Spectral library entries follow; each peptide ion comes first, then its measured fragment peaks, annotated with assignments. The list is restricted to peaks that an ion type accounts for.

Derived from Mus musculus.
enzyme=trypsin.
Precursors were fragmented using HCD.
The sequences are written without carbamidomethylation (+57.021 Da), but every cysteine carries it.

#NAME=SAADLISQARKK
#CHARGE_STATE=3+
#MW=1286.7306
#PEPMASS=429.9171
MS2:
101.07 (80) (immonium Q)
115.09 (96) (internal AA-CO)
129.10 (270) (y1-H2O)
130.09 (189) (y1-NH3)
131.08 (999) (a2)
141.07 (49) (b2-H2O)
143.08 (45) (internal AA)
147.11 (159) (y1)
159.08 (527) (b2)
187.07 (73) (internal AD)
199.18 (317) (internal LI-CO)
201.12 (202) (internal IS)
227.18 (68) (internal LI)
229.12 (120) (internal DL)
258.11 (84) (internal AAD)
300.16 (231) (internal ADL)
359.22 (91) (y6^2+)
415.76 (103) (y7^2+)
443.24 (37) (internal SQAR)
472.31 (102) (y8^2+)
502.35 (87) (y4)
529.82 (70) (y9^2+)
565.34 (102) (y10^2+)
630.41 (108) (y5)
699.43 (46) (y6-H2O)
700.41 (79) (y6-NH3)
717.44 (707) (y6)
830.52 (234) (y7)
P(correct): 0.99

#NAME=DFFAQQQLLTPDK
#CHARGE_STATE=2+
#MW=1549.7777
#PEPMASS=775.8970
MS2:
101.07 (187) (immonium Q)
120.08 (999) (immonium F)
129.10 (186) (y1-H2O)
130.09 (101) (y1-NH3)
147.11 (272) (y1)
171.11 (75) (internal TP-CO)
181.10 (64) (internal TP-H2O)
185.09 (78) (internal PD-CO)
191.12 (77) (internal FA-CO)
199.11 (74) (internal TP)
200.10 (64) (internal AQ)
213.09 (111) (internal PD)
215.14 (63) (internal LT)
219.11 (76) (internal FA)
235.11 (868) (a2)
257.12 (128) (internal QQ)
262.14 (236) (y2)
263.10 (548) (b2)
314.13 (53) (internal TPD)
328.16 (29) (internal AQQ)
341.18 (61) (y3-H2O)
347.17 (63) (internal FAQ)
359.19 (799) (y3)
370.21 (28) (internal QQL)
392.16 (29) (b3-H2O)
410.17 (182) (b3)
442.23 (64) (y4-H2O)
460.24 (331) (y4)
481.21 (59) (b4)
573.32 (74) (y5)
686.41 (77) (y6)
925.50 (25) (y8-NH3)
942.52 (57) (y8)
1141.62 (52) (y10)
P(correct): 0.99

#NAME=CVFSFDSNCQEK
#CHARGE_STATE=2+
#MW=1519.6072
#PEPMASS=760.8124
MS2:
101.07 (14) (immonium Q)
120.08 (222) (immonium F)
129.10 (65) (y1-H2O)
130.09 (26) (y1-NH3)
133.04 (122) (a1)
147.11 (41) (y1)
207.11 (55) (internal FS-CO)
217.10 (15) (internal FS-H2O)
232.11 (999) (a2)
235.11 (42) (internal FS)
240.10 (17) (internal QE-H2O)
258.11 (11) (internal QE)
258.14 (25) (y2-H2O)
260.11 (288) (b2)
275.08 (12) (internal NC)
276.16 (17) (y2)
289.10 (29) (internal CQ)
350.13 (19) (internal SFD)
362.11 (14) (internal SNC)
386.20 (18) (y3-H2O)
387.19 (32) (y3-NH3)
404.21 (20) (y3)
407.18 (44) (b3)
418.14 (21) (internal CQE)
476.20 (15) (b4-H2O)
477.14 (14) (internal DSNC)
547.22 (15) (y4-NH3)
564.24 (58) (y4)
661.26 (13) (y5-NH3)
678.29 (39) (y5)
748.29 (16) (y6-NH3)
765.32 (76) (y6)
862.33 (13) (y7-H2O)
863.31 (11) (y7-NH3)
880.35 (78) (y7)
1027.41 (50) (y8)
1114.45 (55) (y9)
1261.51 (46) (y10)
P(correct): 0.99

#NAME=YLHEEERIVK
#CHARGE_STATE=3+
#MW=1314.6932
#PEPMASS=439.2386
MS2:
102.06 (29) (immonium E)
110.07 (719) (immonium H)
112.09 (24) (immonium R-NH3)
129.10 (314) (y1-H2O)
130.09 (216) (y1-NH3)
136.08 (999) (immonium Y)
147.11 (197) (y1)
223.16 (33) (internal LH-CO)
239.11 (75) (internal HE-CO)
246.18 (25) (y2)
249.10 (43) (internal HE-H2O)
249.16 (279) (a2)
251.15 (114) (internal LH)
267.11 (109) (internal HE)
277.15 (21) (b2)
322.71 (38) (y5^2+)
347.19 (107) (y8^3+)
384.88 (22) (y9^3+)
414.21 (30) (b3)
442.75 (28) (y7-H2O^2+)
451.75 (25) (y7^2+)
470.71 (33) (b7-NH3^2+)
479.22 (58) (b7^2+)
515.37 (24) (y4)
520.28 (204) (y8^2+)
544.24 (36) (internal EEER)
644.41 (52) (y5)
773.45 (101) (y6)
884.48 (42) (y7-H2O)
885.47 (40) (y7-NH3)
902.49 (187) (y7)
P(correct): 0.99

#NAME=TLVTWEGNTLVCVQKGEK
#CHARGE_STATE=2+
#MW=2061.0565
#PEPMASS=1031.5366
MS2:
101.07 (57) (immonium Q)
102.06 (39) (immonium E)
129.10 (254) (y1-H2O)
130.09 (122) (y1-NH3)
147.11 (64) (y1)
159.09 (268) (immonium W)
173.13 (45) (internal VT-CO)
187.14 (806) (a2)
201.12 (71) (internal VT)
215.14 (999) (b2)
228.13 (65) (internal VQ)
257.16 (42) (internal QK)
260.11 (65) (internal VC)
260.14 (161) (internal TW-CO)
270.12 (32) (internal TW-H2O)
288.13 (180) (internal TW)
314.21 (188) (b3)
333.18 (224) (y3)
373.15 (50) (internal WEG)
388.17 (48) (internal CVQ)
397.24 (129) (b4-H2O)
415.26 (137) (b4)
417.18 (138) (internal TWE)
461.27 (141) (y4)
572.31 (45) (y5-NH3)
583.32 (46) (b5-H2O)
589.33 (76) (y5)
848.43 (282) (y7)
947.50 (118) (y8)
1332.69 (57) (y12)
1333.69 (60) (y12 M+1)
1461.73 (47) (y13)
P(correct): 0.99